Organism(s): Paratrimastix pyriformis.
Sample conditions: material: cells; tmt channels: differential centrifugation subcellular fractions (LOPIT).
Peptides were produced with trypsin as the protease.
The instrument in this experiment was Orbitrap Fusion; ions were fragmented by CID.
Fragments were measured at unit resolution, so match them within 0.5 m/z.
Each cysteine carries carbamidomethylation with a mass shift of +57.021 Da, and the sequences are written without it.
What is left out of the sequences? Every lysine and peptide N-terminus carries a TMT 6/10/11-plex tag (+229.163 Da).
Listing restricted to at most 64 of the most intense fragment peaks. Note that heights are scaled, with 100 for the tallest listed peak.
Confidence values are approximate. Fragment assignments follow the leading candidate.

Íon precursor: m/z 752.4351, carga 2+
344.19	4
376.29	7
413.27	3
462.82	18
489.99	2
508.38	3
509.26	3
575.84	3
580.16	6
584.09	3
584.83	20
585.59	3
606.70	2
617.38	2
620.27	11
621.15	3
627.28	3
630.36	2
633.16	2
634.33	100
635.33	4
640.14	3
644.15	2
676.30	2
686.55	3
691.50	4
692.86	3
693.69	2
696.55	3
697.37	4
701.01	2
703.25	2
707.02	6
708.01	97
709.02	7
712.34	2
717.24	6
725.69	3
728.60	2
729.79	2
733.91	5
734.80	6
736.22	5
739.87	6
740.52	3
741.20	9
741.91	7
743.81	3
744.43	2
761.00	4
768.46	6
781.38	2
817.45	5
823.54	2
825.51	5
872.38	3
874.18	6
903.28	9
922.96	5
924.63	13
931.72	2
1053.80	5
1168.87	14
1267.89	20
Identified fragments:
mz,ion
740.52,a5
768.46,b5
825.51,b6
924.63,b7
1053.80,b8
1168.87,b9
1267.89,b10
Peptide: LLQLAGVEDVFA
Confidence: 90%
Not ruled out: nothing close
PTMs: only the fixed ones; Calculated mass: 1502.8547 Da; Intensity explained: 13%; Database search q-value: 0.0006; Protein: Small ribosomal subunit protein uS5 (PAPYR_3438, A0ABQ9YN29); Protein positions: 204-215; Taxon: Paratrimastix pyriformis; Order not shown by the fragments: L1-A5, F11-A12